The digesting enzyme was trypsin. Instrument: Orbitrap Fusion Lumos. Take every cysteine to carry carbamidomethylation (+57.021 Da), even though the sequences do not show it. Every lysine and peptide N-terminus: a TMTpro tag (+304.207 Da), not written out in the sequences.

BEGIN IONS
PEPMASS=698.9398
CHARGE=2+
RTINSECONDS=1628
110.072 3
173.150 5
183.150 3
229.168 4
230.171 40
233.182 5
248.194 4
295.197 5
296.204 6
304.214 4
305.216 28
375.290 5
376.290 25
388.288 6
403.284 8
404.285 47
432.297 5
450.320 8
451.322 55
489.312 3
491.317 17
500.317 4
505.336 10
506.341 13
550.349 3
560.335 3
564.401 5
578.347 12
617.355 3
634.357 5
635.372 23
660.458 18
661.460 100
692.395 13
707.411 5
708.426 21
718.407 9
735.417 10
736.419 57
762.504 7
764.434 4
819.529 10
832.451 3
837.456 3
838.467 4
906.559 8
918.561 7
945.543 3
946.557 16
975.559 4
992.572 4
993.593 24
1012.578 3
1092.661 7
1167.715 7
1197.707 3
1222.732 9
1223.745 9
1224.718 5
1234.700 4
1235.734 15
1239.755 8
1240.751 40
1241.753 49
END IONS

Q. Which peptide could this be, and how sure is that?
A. VSSGTPIK [firm, 99%]

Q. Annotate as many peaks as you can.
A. 451.322: y1; 564.401: y2; 661.460: y3; 762.504: y4; 819.529: y5; 906.559: y6; 993.593: y7; 404.285: b1; 491.317: b2; 578.347: b3; 635.372: b4; 736.419: b5; 946.557: b7; 560.335: b3-18; 617.355: b4-18; 718.407: b5-18; 376.290: a1; 550.349: a3; 708.426: a5; 918.561: a7; 305.216: cleaved tag

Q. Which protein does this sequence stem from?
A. Gamma-adducin (Add3, Q9QYB5), residues 477 to 484.